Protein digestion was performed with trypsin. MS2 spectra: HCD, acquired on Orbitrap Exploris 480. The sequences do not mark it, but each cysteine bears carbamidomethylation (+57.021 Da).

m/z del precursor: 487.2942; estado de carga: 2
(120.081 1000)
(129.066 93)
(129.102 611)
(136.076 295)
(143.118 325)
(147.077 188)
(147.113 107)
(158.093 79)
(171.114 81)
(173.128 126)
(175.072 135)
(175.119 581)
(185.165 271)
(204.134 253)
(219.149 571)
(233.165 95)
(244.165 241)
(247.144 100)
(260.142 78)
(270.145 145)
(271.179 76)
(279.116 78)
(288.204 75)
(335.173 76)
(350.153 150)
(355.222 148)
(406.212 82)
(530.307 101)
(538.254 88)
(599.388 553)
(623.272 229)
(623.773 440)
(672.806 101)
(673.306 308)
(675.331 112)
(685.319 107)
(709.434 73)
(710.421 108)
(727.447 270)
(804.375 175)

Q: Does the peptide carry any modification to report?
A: None to report.

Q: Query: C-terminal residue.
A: R = arginine.

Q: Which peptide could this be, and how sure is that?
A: {"FVQPTLLR": "confident"}

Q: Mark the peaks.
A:
immonium F: 120.081
y1-NH3: 158.093
y1: 175.119
a2: 219.149
b2: 247.144
y2-NH3: 271.179
y2: 288.204
y6-H2O²⁺: 355.222
y5: 599.388
y6-H2O: 709.434
y6-NH3: 710.421
y6: 727.447

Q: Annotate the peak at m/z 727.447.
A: The ion observed at m/z 727.447 is y6. It represents the last 6 residues (QPTLLR), charge 1+.

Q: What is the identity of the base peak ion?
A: The identity of the m/z 120.081 peak is immonium F: the immonium ion of phenylalanine.

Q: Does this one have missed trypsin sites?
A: Missed cleavages: none.

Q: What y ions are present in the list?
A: y1, y2, y5 and y6.